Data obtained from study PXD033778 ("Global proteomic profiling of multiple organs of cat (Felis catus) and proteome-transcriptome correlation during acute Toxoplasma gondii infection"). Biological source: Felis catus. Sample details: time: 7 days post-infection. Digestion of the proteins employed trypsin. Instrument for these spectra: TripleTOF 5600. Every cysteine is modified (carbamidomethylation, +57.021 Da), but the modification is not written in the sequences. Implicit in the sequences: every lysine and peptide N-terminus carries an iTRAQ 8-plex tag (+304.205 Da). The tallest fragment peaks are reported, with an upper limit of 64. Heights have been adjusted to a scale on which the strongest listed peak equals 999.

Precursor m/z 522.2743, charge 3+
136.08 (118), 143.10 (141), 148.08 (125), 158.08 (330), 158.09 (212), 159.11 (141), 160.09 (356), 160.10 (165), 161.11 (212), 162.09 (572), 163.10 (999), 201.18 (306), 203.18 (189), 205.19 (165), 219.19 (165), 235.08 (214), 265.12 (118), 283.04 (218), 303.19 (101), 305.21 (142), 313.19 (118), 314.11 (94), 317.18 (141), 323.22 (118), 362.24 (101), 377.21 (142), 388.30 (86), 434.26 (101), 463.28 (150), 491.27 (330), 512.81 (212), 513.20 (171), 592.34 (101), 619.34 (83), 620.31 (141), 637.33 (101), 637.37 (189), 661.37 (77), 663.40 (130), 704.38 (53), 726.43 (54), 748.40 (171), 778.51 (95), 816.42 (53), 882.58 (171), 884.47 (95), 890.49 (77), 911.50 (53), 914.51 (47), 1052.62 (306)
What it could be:
  GEEKPSM(+15.99)Y (95%)
Elemental formula: C54[13C]14H109N15[15N]2O22S
Monoisotopic mass: 1563.8064 Da
Share of listed intensity explained: 18%
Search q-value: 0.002
Species: Felis catus
Neutral mass: 1563.801 Da
Order not shown by the fragments: P5-Y8
Fragment annotation: 491.27 b2 | 1052.62 b4 | 513.20 y4 | 463.28 a2 | 620.31 b3 | 136.08 Y immonium | 265.12 y2-CH4SO | 362.24 b1 | 592.34 a3